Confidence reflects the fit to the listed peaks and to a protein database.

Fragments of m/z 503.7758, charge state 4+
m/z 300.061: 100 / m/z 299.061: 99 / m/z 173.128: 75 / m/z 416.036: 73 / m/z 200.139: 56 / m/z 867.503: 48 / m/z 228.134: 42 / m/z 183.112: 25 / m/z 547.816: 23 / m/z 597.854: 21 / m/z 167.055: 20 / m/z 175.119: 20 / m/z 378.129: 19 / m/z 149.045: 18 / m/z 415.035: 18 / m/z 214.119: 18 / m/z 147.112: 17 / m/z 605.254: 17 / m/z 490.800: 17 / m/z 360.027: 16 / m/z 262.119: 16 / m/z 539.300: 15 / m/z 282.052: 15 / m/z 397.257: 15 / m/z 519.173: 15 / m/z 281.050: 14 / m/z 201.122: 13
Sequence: LNFDDLTVNLGGLKDHIK
Confidence: probable
Other contenders: none
Mods: none | Elemental formula: C90H146N24O28 | Bond coverage: 7 of 17 | Neutral mass: 2011.074 Da | Order taken from the database: L1-N2, F3-D5, L6-V8, G11-D15, H16-I17
Peak labels:
  147.112 y1
  200.139 a2
  228.134 b2
  378.129 internal FDD
  397.257 y3
  490.800 y9²⁺
  539.300 y10-NH3²⁺
  547.816 y10²⁺
  605.254 b5
  867.503 y8

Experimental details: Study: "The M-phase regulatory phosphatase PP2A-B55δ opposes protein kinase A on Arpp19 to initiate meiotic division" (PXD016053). Sample source (organism): Xenopus laevis. Proteolytic enzyme: trypsin. Recorded on Q Exactive Plus.